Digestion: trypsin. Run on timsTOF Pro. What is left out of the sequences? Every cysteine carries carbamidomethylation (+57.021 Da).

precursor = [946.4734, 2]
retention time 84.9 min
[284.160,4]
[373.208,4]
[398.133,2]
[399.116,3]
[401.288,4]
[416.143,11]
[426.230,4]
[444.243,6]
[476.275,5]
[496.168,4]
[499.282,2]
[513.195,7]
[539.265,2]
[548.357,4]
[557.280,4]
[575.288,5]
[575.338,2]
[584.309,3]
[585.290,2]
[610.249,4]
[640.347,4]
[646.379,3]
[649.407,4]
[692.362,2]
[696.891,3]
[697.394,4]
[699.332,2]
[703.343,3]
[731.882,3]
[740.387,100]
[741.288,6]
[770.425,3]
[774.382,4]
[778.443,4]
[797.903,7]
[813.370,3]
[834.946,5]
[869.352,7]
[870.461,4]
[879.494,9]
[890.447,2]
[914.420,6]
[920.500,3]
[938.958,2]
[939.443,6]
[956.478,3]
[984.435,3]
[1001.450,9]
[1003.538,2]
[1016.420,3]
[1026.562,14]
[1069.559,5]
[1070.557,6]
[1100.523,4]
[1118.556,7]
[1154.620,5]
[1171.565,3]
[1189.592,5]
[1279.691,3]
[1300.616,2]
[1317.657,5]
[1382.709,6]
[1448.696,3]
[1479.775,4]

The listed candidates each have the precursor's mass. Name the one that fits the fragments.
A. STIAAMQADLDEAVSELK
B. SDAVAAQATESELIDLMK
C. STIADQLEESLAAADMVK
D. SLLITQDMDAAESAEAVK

Option A, STIAAMQADLDEAVSELK. How many b and y ions does each candidate match? 14 for A, 0 for B, 1 for C and 0 for D.

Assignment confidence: 99%
Peak annotations: 284.160 = b(3)-H2O; 373.208 = b(4); 426.230 = b(5)-H2O; 444.243 = b(5); 476.275 = y(4); 557.280 = b(6)-H2O; 575.288 = b(6); 575.338 = y(5); 646.379 = y(6); 703.343 = b(7); 774.382 = b(8); 890.447 = y(8); 1003.538 = y(9); 1118.556 = y(10); 1189.592 = y(11); 1300.616 = y(12)-NH3; 1317.657 = y(12); 1448.696 = y(13)